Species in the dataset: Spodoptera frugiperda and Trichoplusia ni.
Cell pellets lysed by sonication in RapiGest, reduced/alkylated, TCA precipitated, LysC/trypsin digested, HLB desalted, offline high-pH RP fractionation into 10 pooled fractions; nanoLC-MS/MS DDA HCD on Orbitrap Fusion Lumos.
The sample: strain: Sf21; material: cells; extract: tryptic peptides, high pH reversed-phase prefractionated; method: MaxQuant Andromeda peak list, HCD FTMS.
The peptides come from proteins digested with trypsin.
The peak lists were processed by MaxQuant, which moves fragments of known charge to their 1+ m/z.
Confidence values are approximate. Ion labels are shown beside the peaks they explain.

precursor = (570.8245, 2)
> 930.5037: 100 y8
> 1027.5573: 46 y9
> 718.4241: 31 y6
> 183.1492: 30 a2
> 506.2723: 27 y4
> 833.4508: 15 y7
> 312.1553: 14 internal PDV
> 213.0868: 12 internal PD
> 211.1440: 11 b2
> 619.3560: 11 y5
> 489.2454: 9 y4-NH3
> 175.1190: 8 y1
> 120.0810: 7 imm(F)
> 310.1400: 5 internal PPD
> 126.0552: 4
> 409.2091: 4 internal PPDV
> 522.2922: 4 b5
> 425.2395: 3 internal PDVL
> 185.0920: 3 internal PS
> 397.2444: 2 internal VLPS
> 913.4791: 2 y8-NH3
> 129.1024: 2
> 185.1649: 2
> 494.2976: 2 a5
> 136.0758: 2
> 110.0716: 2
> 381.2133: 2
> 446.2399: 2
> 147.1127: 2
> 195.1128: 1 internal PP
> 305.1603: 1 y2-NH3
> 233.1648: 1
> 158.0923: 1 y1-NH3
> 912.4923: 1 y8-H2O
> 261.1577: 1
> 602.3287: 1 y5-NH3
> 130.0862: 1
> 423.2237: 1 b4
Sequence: LPPDVLPSFR, probability 99%
Modifications: none
Chemical formula: C54H85N13O14
Precursor mass error: +0.5 ppm
Intensity explained: 94%
Backbone bonds with an ion: 7 of 9
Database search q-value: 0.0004
Observed mass: 1139.634 Da